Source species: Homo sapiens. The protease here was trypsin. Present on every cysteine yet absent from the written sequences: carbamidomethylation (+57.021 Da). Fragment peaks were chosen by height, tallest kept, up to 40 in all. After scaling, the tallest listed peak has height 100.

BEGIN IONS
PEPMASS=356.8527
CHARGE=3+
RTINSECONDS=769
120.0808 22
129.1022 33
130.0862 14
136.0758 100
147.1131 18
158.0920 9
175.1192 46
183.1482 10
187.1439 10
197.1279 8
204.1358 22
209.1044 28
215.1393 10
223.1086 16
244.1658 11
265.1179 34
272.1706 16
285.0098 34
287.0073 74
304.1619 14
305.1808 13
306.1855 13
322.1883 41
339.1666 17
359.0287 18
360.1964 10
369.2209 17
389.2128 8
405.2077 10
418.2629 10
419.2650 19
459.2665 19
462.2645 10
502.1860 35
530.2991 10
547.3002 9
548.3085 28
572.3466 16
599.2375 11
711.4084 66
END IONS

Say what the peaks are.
{"175.1192": "y1 +R", "304.1619": "y2 +E", "405.2077": "y3 +T", "209.1044": "b2 +AH", "322.1883": "b3 +L", "158.0920": "y1-NH3"}

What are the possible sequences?
AHLLDNTER
Estimated confidence: 0.99

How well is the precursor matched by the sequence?
The m/z calculates to 356.8526, so the error is +0.3 ppm.

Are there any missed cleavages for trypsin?
There are none.

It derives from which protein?
Vesicle transport through interaction with t-SNAREs homolog 1A (VTI1A, Q96AJ9), residues 116 to 124.

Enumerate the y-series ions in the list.
y1, y2 and y3.